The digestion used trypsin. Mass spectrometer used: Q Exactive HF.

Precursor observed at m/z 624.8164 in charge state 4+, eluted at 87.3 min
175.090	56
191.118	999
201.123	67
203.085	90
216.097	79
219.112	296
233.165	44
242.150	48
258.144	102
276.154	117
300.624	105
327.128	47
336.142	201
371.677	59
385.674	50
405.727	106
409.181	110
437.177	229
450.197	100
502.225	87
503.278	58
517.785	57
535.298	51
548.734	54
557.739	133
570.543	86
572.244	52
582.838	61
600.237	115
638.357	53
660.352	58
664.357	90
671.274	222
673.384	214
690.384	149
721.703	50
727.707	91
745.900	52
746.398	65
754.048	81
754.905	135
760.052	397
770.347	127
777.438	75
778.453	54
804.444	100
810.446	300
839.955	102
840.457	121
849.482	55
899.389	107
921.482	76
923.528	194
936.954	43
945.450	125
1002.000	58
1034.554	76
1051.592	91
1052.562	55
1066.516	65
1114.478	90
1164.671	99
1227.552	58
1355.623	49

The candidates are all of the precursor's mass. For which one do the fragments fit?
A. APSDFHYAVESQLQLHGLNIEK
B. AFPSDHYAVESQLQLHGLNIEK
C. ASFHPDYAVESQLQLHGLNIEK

B, which is AFPSDHYAVESQLQLHGLNIEK.

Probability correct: 0.99
Assigned peaks: 191.118 a2, 216.097 int SQ, 219.112 b2, 242.150 int QL, 258.144 y2-H2O, 276.154 y2, 405.727 y7++, 437.177 int PSDH, 503.278 y4, 517.785 y9-NH3++, 582.838 y10++, 600.237 int PSDHY, 638.357 y11-NH3++, 660.352 y17+++, 671.274 int PSDHYA, 673.384 y6, 690.384 y12++, 727.707 y19+++, 745.900 y13-H2O++, 746.398 y13-NH3++, 754.905 y13++, 760.052 y20+++, 804.444 y14++, 810.446 y7, 839.955 y15++, 840.457 y15++ M+1, 921.482 y16++, 923.528 y8, 1034.554 y9-NH3, 1051.592 y9, 1164.671 y10